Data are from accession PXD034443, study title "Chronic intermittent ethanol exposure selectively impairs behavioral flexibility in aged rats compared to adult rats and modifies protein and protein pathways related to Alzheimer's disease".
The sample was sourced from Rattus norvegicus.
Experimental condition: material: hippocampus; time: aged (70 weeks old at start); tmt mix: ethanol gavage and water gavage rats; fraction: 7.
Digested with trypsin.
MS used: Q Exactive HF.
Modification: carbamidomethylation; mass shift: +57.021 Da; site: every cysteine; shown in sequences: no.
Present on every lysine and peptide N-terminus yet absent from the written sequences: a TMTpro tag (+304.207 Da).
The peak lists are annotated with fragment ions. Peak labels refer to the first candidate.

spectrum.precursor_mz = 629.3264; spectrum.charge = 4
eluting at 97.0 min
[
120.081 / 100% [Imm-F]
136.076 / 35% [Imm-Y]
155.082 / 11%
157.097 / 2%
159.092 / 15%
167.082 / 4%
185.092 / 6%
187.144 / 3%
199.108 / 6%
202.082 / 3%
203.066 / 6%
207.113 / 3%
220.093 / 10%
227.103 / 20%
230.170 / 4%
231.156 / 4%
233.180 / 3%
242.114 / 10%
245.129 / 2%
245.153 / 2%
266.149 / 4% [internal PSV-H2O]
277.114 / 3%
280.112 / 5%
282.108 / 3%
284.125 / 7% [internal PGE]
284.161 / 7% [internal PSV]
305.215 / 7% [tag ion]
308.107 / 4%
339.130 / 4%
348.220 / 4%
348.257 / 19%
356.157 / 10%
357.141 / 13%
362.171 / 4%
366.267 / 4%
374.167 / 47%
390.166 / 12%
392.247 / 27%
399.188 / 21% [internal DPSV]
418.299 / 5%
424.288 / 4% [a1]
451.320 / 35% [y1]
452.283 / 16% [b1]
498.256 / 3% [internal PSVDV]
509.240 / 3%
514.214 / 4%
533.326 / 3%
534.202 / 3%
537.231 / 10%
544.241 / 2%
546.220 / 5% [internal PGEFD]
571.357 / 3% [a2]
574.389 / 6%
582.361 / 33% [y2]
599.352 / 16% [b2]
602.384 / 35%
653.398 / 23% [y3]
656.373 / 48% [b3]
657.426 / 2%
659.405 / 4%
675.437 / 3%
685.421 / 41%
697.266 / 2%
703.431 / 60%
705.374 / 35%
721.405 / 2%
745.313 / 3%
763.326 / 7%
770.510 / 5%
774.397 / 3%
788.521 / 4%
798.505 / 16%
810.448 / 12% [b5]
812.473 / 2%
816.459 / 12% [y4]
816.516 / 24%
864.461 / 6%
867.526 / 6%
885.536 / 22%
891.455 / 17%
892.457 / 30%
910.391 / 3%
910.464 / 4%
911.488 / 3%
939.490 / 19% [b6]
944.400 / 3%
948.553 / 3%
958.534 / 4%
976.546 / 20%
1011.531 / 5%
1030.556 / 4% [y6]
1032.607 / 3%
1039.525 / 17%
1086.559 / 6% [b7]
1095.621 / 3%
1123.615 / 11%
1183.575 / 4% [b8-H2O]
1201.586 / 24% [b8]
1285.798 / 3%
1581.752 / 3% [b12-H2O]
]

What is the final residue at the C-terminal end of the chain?
K, that is, lysine.

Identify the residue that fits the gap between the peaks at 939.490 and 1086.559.
Peak-to-peak difference 147.069; matches phenylalanine (F), residue mass 147.068.

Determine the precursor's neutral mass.
Take the m/z, subtract 1.00728, multiply what remains by 4, and you get 2513.276 Da.

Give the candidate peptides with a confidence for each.
FFGPGEFDPSVDVYAMK (very strong, 99%)

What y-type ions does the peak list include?
y1, y2, y3, y4 and y6.

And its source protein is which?
Phosphatidylinositol 5-phosphate 4-kinase type-2 beta (Pip4k2b, O88377), residues 336 to 352.